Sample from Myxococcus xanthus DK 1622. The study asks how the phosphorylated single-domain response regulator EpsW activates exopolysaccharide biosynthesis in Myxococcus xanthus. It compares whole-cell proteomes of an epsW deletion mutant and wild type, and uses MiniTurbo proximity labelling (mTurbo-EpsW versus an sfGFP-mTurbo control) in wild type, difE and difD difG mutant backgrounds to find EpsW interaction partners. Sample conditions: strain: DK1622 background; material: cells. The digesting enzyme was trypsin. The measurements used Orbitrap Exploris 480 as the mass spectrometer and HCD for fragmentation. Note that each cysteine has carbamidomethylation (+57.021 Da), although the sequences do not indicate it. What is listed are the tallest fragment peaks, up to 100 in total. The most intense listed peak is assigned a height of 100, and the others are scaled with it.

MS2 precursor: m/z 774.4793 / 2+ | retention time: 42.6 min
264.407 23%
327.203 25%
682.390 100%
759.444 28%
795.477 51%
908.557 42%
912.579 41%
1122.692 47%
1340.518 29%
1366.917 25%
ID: LNVVTLLLPPLAER (prob. 0.90)
Mods: none
Monoisotopic mass: 1546.9447 Da
Intensity explained: 65%
Bond coverage: 5 of 13
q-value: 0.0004
Taxon: Myxococcus xanthus
Order not fixed by the main ion series: L1-V3, T5-L6, P9-R14
What each peak is: b3 327.203; y6 682.390; y7 795.477; y8 908.557; y10 1122.692